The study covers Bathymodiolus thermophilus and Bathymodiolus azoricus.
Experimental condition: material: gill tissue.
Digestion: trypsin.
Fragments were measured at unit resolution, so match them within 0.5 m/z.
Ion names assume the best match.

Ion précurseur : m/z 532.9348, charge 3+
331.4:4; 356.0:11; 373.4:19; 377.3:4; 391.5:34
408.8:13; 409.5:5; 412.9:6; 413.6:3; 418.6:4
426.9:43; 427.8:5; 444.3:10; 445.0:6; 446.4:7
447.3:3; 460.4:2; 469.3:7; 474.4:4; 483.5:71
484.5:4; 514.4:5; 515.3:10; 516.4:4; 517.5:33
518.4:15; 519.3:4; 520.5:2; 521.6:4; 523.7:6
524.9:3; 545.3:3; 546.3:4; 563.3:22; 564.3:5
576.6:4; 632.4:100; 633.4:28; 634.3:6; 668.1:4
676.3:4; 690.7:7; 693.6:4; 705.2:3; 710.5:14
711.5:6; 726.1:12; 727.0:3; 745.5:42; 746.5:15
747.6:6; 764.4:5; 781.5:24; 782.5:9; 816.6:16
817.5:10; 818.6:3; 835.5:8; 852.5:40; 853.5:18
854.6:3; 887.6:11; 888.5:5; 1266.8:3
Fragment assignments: y3 +IAK (331.4); y4 +D (446.4); y5 +A (517.5); y6 +D (632.4); y7 +I (745.5); y7²⁺ (373.4); y8 +A (816.6); y8²⁺ (408.8); y9 +A (887.6); y9²⁺ (444.3); y13²⁺ (668.1); b5 (563.3); b6 +F (710.5); b6²⁺ (356.0); b7 +A (781.5); b7²⁺ (391.5); b8 +A (852.5); b8²⁺ (426.9); b9²⁺ +I (483.5); b12 +DAD (1266.8); b14²⁺ +IA (726.1); b5-H2O (545.3); b5-NH3 (546.3); b7-NH3 (764.4); b9-H2O²⁺ (474.4); y5 isotope (518.4); b5 isotope (564.3); y6 isotope (633.4); b6 isotope (711.5); y7 isotope (746.5); b7 isotope (782.5); y8 isotope (817.5); b8 isotope (853.5); y9 isotope (888.5)
Peptide matches:
* FDSNVFAAIDADIAK (0.99)
Formula: C72H109N17O24; Theoretical neutral mass: 1595.7831 Da; Explained intensity: 83%; Cleavages seen: 10 of 14